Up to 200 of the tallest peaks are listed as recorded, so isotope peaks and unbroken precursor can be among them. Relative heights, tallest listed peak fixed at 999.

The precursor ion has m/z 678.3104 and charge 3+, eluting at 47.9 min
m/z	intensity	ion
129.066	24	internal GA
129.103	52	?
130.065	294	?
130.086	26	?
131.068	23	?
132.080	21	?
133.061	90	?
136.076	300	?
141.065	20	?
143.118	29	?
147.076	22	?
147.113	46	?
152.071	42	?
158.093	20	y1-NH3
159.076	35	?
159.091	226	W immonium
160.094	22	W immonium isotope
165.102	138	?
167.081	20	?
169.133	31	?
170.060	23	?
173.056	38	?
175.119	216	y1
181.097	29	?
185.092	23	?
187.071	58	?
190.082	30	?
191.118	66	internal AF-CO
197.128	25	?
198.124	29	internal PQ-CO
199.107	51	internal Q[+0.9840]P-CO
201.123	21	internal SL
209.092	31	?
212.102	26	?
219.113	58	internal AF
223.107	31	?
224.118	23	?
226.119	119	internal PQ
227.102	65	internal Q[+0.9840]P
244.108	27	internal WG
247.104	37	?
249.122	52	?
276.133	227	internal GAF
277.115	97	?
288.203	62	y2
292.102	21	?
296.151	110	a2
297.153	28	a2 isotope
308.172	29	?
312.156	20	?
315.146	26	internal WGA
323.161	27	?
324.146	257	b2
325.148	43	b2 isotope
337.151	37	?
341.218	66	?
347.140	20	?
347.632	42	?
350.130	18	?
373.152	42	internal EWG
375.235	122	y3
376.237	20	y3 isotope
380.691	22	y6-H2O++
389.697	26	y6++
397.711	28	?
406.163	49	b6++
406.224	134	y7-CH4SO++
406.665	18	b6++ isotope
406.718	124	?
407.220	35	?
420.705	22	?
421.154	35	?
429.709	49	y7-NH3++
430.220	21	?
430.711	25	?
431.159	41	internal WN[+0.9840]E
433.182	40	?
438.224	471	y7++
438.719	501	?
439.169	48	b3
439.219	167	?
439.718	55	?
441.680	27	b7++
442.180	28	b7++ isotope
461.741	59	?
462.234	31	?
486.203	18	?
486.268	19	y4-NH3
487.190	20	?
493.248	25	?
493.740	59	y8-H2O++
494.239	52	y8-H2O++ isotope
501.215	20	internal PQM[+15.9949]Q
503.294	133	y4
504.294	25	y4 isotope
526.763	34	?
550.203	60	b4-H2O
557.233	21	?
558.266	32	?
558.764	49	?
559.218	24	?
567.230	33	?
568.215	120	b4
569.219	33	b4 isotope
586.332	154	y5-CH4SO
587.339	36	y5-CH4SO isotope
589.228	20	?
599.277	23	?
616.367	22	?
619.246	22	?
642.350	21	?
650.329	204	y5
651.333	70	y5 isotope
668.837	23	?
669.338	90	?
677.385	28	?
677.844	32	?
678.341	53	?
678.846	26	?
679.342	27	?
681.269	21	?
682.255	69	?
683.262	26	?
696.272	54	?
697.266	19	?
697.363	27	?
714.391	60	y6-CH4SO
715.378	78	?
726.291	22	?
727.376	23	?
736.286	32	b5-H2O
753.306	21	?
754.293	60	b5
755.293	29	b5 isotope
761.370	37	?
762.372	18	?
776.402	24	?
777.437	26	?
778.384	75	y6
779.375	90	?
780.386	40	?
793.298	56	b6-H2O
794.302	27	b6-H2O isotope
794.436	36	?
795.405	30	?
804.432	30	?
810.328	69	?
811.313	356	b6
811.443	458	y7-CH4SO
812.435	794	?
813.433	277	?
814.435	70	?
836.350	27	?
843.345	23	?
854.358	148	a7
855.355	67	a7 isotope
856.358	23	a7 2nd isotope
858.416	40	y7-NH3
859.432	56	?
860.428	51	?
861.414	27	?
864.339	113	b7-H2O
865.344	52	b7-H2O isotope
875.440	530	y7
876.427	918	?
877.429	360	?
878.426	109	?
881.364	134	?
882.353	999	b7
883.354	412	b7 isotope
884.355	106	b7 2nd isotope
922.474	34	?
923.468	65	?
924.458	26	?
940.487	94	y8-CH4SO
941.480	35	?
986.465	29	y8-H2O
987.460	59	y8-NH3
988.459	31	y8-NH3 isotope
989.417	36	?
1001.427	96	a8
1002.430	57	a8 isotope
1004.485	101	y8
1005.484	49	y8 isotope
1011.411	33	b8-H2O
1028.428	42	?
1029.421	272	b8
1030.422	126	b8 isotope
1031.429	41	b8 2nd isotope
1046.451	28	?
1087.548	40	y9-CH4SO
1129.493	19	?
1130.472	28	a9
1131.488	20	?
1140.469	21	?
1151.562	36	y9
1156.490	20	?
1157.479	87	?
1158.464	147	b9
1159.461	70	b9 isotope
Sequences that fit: {"HWN[+0.9840]EWGAFQ[+0.9840]PQM[+15.9949]QSLR": 0.75, "HWN[+0.9840]EWGAFQPQ[+0.9840]M[+15.9949]QSLR": 0.20}
The doubt is over which residue is modified.
Source protein: Beta-crystallin B1 (CRYBB1, P53674)
Residues: 215-230
Neutral mass: 2031.909 Da

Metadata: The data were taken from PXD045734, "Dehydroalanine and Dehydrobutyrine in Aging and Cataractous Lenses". Taxon: Homo sapiens. Sample conditions: material: lens fiber cells; extract: urea-insoluble fraction; lens region: inner nucleus. enzyme=trypsin. Peptides were fragmented with HCD and the spectra were recorded on Q Exactive.